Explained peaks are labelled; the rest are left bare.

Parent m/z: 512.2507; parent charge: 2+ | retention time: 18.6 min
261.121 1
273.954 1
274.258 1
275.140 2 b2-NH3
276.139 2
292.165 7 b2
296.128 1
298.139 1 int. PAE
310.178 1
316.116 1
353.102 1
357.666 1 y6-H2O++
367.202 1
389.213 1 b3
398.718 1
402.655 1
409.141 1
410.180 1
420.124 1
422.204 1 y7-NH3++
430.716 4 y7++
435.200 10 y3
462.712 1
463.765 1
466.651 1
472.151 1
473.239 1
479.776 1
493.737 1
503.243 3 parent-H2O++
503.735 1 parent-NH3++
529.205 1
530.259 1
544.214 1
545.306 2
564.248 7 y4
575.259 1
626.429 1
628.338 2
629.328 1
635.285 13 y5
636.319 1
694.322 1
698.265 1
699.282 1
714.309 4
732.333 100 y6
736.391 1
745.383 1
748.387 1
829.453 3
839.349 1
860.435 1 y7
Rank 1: YKPAEMER (near certain)
PTMs: none | Formula: C44H70N12O14S | Theoretical neutral mass: 1022.4855 Da | Mass error: +1.3 ppm | Matched intensity: 75% | Cleavages seen: 5 of 7 | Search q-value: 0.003 | Protein match: UDP-glucose 6-dehydrogenase (CCNA_02464, A0A0H3C951) | Position in protein: 417-424 | Precursor neutral mass: 1022.487 Da | Specificity: one end was not made by the enzyme | Residues the ladder does not order: M6-R8

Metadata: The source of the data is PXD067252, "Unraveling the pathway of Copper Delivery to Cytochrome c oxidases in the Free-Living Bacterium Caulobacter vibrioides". The specimen is from Caulobacter vibrioides NA1000. Proteins were cut into peptides with trypsin. The experiment used timsTOF Pro as its mass spectrometer.